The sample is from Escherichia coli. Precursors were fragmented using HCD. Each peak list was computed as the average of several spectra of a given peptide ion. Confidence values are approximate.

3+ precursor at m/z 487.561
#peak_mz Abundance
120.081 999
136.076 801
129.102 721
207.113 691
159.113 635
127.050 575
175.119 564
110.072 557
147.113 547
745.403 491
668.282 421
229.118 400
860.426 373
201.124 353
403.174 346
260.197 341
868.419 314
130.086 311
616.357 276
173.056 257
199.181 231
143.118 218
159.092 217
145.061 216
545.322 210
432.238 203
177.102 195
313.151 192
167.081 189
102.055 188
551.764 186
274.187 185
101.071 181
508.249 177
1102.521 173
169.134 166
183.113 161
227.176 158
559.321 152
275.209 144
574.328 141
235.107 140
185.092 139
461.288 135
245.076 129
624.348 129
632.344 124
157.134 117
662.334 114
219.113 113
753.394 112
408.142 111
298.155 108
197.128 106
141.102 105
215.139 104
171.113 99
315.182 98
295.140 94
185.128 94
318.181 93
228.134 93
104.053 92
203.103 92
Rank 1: GDSVSFDEYWKK (prob. 99%)
PTMs: none | Formula: C67H93N15O22 | Share of listed intensity explained: 35% | Cleavages seen: 9 of 11 | Order not shown by the fragments: G1-D2, S3-V4
Identified fragments:
| m/z | ion |
|---|---|
| 147.113 | y1+ |
| 275.209 | y2+ |
| 461.288 | y3+ |
| 624.348 | y4+ |
| 753.394 | y5+ |
| 868.419 | y6+ |
| 508.249 | y7++ |
| 1102.521 | y8+ |
| 551.764 | y8++ |
| 173.056 | b2+ |
| 129.102 | y1-H2O+ |
| 130.086 | y1-NH3+ |
| 145.061 | a2+ |
| 408.142 | internal-DEY |
| 102.055 | immonium E |
| 120.081 | immonium F |
| 136.076 | immonium Y |
| 159.092 | immonium W |